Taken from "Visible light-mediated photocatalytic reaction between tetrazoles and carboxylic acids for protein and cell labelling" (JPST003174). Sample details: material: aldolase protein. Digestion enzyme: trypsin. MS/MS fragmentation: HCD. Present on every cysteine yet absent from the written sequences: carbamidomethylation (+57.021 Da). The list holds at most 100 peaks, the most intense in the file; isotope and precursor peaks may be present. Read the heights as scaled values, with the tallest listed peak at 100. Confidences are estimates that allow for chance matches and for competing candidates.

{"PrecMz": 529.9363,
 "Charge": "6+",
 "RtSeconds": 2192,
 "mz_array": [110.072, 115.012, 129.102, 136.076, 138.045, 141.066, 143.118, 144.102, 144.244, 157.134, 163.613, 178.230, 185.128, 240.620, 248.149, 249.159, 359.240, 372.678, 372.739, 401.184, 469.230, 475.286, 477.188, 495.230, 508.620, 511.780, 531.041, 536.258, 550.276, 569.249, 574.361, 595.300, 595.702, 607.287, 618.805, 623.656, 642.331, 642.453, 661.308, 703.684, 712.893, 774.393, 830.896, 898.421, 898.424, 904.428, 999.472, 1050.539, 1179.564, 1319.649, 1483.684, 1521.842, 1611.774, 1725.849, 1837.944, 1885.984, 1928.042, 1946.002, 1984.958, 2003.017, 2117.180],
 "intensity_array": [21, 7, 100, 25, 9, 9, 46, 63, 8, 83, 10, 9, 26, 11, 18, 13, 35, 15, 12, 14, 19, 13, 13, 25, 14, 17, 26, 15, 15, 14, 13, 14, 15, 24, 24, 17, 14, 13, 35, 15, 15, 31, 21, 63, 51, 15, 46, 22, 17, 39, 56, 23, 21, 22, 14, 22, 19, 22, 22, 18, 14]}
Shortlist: no reliable match
Neutral mass: 3173.574 Da